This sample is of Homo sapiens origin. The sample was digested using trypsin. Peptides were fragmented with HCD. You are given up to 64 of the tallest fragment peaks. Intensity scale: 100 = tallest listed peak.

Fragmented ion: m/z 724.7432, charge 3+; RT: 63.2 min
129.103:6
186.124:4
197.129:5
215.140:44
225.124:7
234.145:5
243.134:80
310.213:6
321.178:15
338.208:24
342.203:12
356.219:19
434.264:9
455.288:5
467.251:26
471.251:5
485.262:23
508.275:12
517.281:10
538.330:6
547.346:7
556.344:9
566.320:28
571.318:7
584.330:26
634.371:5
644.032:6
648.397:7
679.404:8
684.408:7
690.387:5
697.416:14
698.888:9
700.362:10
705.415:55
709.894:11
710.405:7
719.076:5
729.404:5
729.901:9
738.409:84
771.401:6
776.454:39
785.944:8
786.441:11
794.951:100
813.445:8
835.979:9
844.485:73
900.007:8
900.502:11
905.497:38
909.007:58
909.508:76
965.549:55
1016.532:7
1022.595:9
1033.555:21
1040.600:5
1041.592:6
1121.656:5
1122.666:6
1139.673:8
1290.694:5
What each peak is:
y1-H2O 129.103
internal GK 186.124
a2 215.140
b2-H2O 225.124
y2 234.145
b2 243.134
y3 321.178
b3-H2O 338.208
internal LEV 342.203
b3 356.219
y4 434.264
internal LLEV 455.288
b4-H2O 467.251
b4 485.262
y10-H2O 2+ 508.275
y10 2+ 517.281
y5 547.346
b5-H2O 566.320
b5 584.330
b12 2+ 634.371
y19 3+ 644.032
y6 648.397
b6-H2O 679.404
b6 697.416
b13 2+ 698.888
y7 705.415
y14 2+ 709.894
prec-NH3 3+ 719.076
y15-H2O 2+ 729.404
y15-NH3 2+ 729.901
y15 2+ 738.409
y8 776.454
y16-H2O 2+ 785.944
y16-NH3 2+ 786.441
y16 2+ 794.951
b16 2+ 813.445
y17-NH3 2+ 835.979
y17 2+ 844.485
y18-H2O 2+ 900.007
y18-H2O 2+ M+1 900.502
y9 905.497
y18 2+ 909.007
y18 2+ M+1 909.508
y19 2+ 965.549
y10-NH3 1016.532
b10-H2O 1022.595
y10 1033.555
b10 1040.600
b11-H2O 1121.656
b11-H2O M+1 1122.666
b11 1139.673
y13 1290.694
Sequence: ELLEVIGKGTVQEAGTLLSSK
Match confidence: very strong, 99%
Error: +1.3 ppm
From protein: Ankyrin repeat and MYND domain-containing protein 2 (ANKMY2, Q8IV38)
Position in protein: 15-35
Stretches of unproven order: E1-L2, G9-T10, S20-K21